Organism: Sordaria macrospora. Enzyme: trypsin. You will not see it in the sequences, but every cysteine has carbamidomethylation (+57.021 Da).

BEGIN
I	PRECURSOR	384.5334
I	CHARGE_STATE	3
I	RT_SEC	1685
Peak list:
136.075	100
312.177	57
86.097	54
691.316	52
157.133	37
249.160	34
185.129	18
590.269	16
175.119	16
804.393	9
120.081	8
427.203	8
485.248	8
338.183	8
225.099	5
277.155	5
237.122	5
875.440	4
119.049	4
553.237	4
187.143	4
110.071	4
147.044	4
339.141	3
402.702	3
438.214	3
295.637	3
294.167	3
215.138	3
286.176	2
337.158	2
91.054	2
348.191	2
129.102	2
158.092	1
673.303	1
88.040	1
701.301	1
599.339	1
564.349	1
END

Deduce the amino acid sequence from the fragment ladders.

Precursor record: m/z 384.5334 | charge 3+ | neutral mass 1150.578 Da.

y ladder, read from the C-terminal end, beginning with water plus a proton (19.018):
y1 175.119: +156.101 = R
y2 312.177: +137.058 = H
y3 427.203: +115.026 = D
y4 590.269: +163.066 = Y
y5 691.316: +101.047 = T
y6 804.393: +113.077 = L/I
y7 875.440: +71.047 = A
MH+ exceeds the last y ion by 276.15, corresponding to a gap that could be L/I + Y

b series read N-terminus first; origin at a proton (1.007):
b2 277.155: +276.148 = a gap that could be L/I + Y
b3 348.191: +71.036 = A

Reading, N- to C-terminus: <gap 276.148>ALTYDHR (unresolved stretches are given as masses). Any L could be I.

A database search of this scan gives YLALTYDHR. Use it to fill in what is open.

- YL: calculated 276.147, observed 276.148
The whole peptide comes to 1150.577 Da, against 1150.578 measured.

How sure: 99%
Peak assignments: imm(L/I) = 86.097, imm(D) = 88.040, imm(H) = 110.071, imm(Y) = 136.075, LA-CO internal = 157.133, y(1)-NH3+ = 158.092, y(1)+ = 175.119, LA internal = 185.129, LT-CO internal = 187.143, LT internal = 215.138, a(2)+ = 249.160, b(2)+ = 277.155, ALT internal = 286.176, y(2)-H2O+ = 294.167, y(4)++ = 295.637, y(2)+ = 312.177, y(5)-H2O++ = 337.158, b(3)+ = 348.191, y(6)++ = 402.702, y(3)+ = 427.203, y(4)+ = 590.269, y(5)-H2O+ = 673.303, y(5)+ = 691.316, y(6)+ = 804.393, y(7)+ = 875.440